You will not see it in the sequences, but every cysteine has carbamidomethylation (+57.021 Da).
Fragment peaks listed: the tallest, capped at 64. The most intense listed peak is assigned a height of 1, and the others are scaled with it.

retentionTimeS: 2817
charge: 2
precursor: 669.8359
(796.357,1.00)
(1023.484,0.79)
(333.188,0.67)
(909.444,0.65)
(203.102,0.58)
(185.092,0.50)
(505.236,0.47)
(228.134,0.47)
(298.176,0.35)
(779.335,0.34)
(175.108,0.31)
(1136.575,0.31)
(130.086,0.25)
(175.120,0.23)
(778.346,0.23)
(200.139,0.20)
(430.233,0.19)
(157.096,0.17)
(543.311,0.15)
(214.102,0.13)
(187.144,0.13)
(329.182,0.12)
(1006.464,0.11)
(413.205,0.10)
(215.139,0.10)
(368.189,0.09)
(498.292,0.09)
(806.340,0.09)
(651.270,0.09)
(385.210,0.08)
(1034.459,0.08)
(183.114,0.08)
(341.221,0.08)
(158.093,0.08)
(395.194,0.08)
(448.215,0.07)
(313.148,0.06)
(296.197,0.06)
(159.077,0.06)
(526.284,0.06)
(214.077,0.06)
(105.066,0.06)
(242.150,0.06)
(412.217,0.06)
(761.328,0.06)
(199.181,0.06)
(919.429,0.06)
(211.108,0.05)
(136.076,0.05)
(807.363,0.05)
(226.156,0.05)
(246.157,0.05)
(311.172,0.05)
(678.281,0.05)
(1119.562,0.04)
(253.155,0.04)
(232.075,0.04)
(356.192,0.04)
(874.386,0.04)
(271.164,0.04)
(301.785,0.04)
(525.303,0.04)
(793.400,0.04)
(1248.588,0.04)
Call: TTLNIQYGDSAR
Confidence: confident
Mods: none
Calculated monoisotopic mass: 1337.6575 Da
Mass error: -0.2 ppm
Matched intensity: 80%
Backbone bonds with an ion: 9 of 11
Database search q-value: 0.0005
Observed mass: 1337.657 Da
Peptide ends: one end was not made by the enzyme
Residues whose order the peaks leave open: Q6-Y7
Assigned peaks:
imm Y: 136.076
y_1-NH3: 158.093
SA internal: 159.077
a_2: 175.108
y_1: 175.120
b_2-H2O: 185.092
TL-CO internal: 187.144
LN-CO internal: 200.139
b_2: 203.102
TL internal: 215.139
LN internal: 228.134
IQ internal: 242.150
y_2: 246.157
b_3-H2O: 298.176
TLN-H2O internal: 311.172
TLN internal: 329.182
y_3: 333.188
LNI internal: 341.221
NIQ internal: 356.192
b_4-H2O: 412.217
b_4-NH3: 413.205
b_4: 430.233
y_4: 448.215
y_5: 505.236
b_5-H2O: 525.303
b_5-NH3: 526.284
b_5: 543.311
y_6-NH3: 651.270
y_7-H2O: 778.346
y_7-NH3: 779.335
y_7: 796.357
y_8: 909.444
y_9: 1023.484
y_10: 1136.575

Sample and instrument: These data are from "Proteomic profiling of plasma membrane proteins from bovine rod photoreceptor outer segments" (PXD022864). Organisms in this study: Bos taurus and Mus musculus. The sample: material: retina serial section; section number: 2. Protease for the digest: trypsin. Which instrument and fragmentation? Q Exactive HF and HCD.